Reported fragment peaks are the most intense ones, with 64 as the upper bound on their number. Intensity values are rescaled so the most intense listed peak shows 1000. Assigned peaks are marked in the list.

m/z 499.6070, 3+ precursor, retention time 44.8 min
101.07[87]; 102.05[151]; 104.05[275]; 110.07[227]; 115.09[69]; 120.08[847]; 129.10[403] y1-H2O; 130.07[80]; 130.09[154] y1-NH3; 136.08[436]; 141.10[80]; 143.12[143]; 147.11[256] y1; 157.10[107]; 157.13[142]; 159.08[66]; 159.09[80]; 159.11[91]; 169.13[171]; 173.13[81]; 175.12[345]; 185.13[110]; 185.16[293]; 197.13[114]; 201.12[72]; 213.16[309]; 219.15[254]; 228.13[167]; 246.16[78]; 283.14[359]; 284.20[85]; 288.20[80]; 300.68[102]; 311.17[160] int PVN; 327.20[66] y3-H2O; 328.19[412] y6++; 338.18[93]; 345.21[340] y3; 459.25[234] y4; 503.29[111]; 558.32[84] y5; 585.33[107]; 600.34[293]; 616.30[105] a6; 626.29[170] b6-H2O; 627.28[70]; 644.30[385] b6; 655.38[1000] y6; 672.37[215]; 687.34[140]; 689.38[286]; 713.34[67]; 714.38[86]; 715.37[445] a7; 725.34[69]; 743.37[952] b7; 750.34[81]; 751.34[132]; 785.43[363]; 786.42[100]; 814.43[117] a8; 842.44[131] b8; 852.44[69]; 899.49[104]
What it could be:
1. LRDDGSVVPVNPTK (99%)
Mods: none | Molecular formula: C64H109N19O22 | Bonds covered: 7 of 13 | Order not fixed by the main ion series: L1-S6, P12-T13

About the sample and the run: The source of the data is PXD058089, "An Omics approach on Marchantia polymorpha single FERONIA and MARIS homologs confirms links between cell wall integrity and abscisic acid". Sample origin: Marchantia polymorpha. Sample details: run type: fraction series; material: thallus with rhizoids; pooled conditions: Tak-1, Tak-2, Mpfer-1, Mpmri-1; extract: strong cation exchange fractionation; fraction: SCX fraction 7. The peptides come from proteins digested with trypsin. Acquisition: HCD on Q Exactive Plus.